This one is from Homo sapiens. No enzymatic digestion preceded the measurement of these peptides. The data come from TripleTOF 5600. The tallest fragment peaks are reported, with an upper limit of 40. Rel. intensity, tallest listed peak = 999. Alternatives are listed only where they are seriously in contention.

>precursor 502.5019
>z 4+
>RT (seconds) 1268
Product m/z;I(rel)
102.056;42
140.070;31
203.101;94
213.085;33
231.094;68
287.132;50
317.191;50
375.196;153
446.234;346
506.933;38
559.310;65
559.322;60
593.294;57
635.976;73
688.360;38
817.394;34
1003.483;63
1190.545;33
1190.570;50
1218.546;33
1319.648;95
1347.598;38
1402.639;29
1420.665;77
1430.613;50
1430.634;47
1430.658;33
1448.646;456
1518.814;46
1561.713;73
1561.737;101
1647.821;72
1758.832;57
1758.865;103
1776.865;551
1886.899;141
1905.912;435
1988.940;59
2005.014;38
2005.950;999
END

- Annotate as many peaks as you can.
  203.101 a2, 213.085 b2-H2O, 231.094 b2, 287.132 y2-NH3, 375.196 y3, 446.234 y4, 506.933 y12+++, 559.322 y5, 635.976 y15+++, 688.360 y6, 817.394 y7, 1190.570 b9, 1319.648 b10, 1420.665 a11, 1430.658 b11-H2O, 1448.646 b11, 1518.814 y12, 1561.737 b12, 1647.821 y13, 1758.865 y14-H2O, 1776.865 y14, 1905.912 y15

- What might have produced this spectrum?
  TEEELRRFEEELAARE, 99%

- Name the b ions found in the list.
  b2, b9, b10, b11 and b12.

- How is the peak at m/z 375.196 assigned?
  m/z 375.196: y3, the last 3 residues (ARE), charge 1+.